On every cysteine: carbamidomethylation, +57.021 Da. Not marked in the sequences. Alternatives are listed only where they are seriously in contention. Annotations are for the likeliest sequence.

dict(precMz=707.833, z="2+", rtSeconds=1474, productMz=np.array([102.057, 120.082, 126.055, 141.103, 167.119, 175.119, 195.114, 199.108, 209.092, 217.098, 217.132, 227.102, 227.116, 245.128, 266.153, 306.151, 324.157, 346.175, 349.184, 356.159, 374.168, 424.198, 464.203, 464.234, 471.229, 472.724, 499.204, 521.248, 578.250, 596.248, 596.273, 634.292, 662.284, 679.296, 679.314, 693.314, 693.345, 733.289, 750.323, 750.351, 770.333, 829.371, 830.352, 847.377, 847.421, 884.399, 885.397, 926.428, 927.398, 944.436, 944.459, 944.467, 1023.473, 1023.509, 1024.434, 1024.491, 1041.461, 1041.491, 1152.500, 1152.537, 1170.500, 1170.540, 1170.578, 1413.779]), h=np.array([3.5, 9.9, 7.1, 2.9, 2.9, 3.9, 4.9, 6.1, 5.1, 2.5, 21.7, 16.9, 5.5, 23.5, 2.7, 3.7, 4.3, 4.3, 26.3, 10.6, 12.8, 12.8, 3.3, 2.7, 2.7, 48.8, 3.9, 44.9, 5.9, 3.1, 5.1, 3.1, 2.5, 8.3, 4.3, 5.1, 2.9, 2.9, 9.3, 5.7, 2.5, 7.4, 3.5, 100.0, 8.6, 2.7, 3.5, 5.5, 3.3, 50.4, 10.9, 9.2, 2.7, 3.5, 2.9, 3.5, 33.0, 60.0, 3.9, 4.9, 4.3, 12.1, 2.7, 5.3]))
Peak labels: 175.12 is y1; 349.18 is y3; 464.20 is y4; 578.25 is y5; 679.30 is y6; 847.38 is y8; 424.20 is y8++; 944.44 is y9; 472.72 is y9++; 1041.49 is y10; 521.25 is y10++; 1170.54 is y11; 634.29 is y12++; 245.13 is b2; 374.17 is b3; 471.23 is b4; 829.37 is y8-H2O; 830.35 is y8-NH3; 926.43 is y9-H2O; 1023.47 is y10-H2O; 1152.54 is y11-H2O; 227.12 is b2-H2O; 356.16 is b3-H2O; 217.13 is a2; 346.18 is a3; 167.12 is int PP-CO; 195.11 is int PP; 199.11 is int PE-CO; 209.09 is int PE-H2O; 227.10 is int PE; 120.08 is imm F
Possible sequences:
1) FPEPPPATNDSSR - 0.99
Elemental formula: C61H91N17O22; Observed mass: 1413.651 Da; Order taken from the database: P6-A7

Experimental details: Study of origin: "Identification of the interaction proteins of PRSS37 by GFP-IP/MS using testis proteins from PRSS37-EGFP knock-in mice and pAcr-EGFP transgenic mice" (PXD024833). The sample was obtained from Mus musculus. The study seeks interaction partners of the testis serine protease PRSS37. GFP immunoprecipitations from testis lysates of PRSS37-EGFP knock-in heterozygous mice (three) were compared with those from pAcr-EGFP transgenic mice (three), which served as negative controls for nonspecific binding to anti-GFP beads. Recorded for this sample: material: testis; genotype: PRSS37-EGFP knock-in heterozygous; extract: anti-GFP immunoprecipitation. Enzymatic digestion was performed using trypsin. Spectra were acquired on TripleTOF 5600.